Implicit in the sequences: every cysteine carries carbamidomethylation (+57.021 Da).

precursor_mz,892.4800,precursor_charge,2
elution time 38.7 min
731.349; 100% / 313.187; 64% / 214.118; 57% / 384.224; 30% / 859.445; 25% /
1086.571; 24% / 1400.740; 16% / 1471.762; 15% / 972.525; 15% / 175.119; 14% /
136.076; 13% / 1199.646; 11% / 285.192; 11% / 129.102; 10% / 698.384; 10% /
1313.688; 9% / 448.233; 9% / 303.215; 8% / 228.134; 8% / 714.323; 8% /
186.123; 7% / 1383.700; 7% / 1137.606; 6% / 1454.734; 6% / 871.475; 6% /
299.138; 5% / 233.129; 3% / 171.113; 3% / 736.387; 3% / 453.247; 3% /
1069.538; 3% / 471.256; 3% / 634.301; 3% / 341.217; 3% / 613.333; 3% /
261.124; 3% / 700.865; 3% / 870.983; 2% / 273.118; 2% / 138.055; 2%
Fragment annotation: 175.119 (y1); 448.233 (y3); 634.301 (y5); 731.349 (y6); 859.445 (y7); 972.525 (y8); 1086.571 (y9); 1199.646 (y10); 1313.688 (y11); 1400.740 (y12); 700.865 (y12^2); 1471.762 (y13); 736.387 (y13^2); 214.118 (b2); 313.187 (b3); 384.224 (b4); 471.256 (b5); 698.384 (b7); 714.323 (y6-NH3); 1069.538 (y9-NH3); 1383.700 (y12-NH3); 1454.734 (y13-NH3); 453.247 (b5-H2O); 186.123 (a2); 285.192 (a3); 171.113 (int VA); 228.134 (int NL); 273.118 (int ASN); 341.217 (int LNL)
First choice: [+43.0058]-GLVASNLNLKPGECLR (prob. 99%)
Calculated mass: 1782.9411 Da; Precursor mass error: +2.5 ppm; Intensity explained: 88%; Bonds covered: 12 of 15; Observed mass: 1782.945 Da; Residues the ladder does not order: G1-L2, G12-E13, C14-L15

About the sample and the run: Origin (species): Homo sapiens. Recorded for this sample: material: lung tissue; clinical group: lung squamous cell carcinoma tumor; method: label-free LC-MS/MS, Q Exactive, basic reversed-phase fractionation; fraction: bRPLC fraction 02. The method of fragmentation was HCD.